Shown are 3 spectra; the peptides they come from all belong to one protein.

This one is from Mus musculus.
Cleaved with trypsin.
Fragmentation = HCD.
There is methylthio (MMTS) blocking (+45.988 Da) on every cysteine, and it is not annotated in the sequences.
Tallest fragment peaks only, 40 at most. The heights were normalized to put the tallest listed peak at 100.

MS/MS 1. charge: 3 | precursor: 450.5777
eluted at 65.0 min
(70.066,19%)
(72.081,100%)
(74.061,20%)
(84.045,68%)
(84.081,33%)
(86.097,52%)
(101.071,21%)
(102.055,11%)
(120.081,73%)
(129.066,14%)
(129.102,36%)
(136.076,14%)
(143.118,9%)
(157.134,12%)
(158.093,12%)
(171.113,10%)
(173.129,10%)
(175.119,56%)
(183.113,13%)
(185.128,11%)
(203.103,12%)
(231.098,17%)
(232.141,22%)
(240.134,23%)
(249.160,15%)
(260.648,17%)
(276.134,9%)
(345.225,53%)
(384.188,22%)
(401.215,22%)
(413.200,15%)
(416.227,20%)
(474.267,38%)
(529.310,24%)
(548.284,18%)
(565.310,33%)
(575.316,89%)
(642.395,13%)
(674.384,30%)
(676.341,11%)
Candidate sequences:
1. KTGNFQVTELGR, firm
Fragment annotation: 72.081 (imm. V), 575.316 (y5), 120.081 (imm. F), 84.045 (imm. E-18), 175.119 (y1), 345.225 (y3), 86.097 (imm. L/I), 474.267 (y4), 84.081 (imm. K-17), 674.384 (y6), 401.215 (b4), 232.141 (y2), 384.188 (b4-17), 101.071 (imm. Q), 74.061 (imm. T), 548.284 (b5), 231.098 (int(TE)), 158.093 (y1-17), 203.103 (int(TE-28)), 676.341 (b6), 102.055 (imm. E), 171.113 (int(LG)), 143.118 (int(LG-28)), 276.134 (int(FQ))

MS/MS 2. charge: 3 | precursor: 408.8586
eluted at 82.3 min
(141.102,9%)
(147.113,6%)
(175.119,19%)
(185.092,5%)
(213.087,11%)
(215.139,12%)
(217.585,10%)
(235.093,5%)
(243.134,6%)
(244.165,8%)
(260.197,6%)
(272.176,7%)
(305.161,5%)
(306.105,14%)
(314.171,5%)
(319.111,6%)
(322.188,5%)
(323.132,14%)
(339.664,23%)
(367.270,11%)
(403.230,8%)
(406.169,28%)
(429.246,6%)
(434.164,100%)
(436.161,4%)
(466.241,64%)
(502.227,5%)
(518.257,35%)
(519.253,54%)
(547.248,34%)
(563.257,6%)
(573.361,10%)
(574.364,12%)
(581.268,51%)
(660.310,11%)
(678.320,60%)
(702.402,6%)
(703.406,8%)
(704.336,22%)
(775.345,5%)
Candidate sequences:
1. RCQLPDGSFR, firm
Fragment annotation: 434.164 (b3), 466.241 (y4), 678.320 (y6), 519.253 (a4), 581.268 (y5), 547.248 (b4), 406.169 (a3), 339.664 (y6^2+), 175.119 (y1), 306.105 (b2), 213.087 (int(PD)), 660.310 (y6-18), 217.585 (b3^2+), 563.257 (y5-18), 305.161 (y2-17), 185.092 (int(PD-28)), 322.188 (y2)

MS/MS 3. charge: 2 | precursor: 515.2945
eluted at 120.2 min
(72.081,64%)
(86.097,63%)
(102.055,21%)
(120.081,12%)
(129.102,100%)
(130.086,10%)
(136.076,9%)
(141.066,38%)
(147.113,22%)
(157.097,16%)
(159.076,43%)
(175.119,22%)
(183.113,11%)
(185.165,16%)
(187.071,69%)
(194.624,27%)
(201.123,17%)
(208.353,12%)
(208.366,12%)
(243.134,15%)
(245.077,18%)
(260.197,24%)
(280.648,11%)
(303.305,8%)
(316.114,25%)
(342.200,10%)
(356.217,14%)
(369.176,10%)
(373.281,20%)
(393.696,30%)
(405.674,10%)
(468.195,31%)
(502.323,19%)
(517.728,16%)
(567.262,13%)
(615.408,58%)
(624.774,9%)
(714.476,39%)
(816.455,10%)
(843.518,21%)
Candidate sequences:
1. ADEVLEILK, firm
Fragment annotation: 129.102 (y1-18), 187.071 (b2), 72.081 (imm. V), 86.097 (imm. L/I), 615.408 (y5), 159.076 (a2), 714.476 (y6), 316.114 (b3), 260.197 (y2), 147.113 (y1), 102.055 (imm. E), 843.518 (y7), 373.281 (y3), 502.323 (y4), 245.077 (int(DE)), 243.134 (int(LE)), 356.217 (int(LEI)), 342.200 (int(EVL)), 130.086 (y1-17)

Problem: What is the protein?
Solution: U5 small nuclear ribonucleoprotein 200 kDa helicase (Snrnp200, Q6P4T2).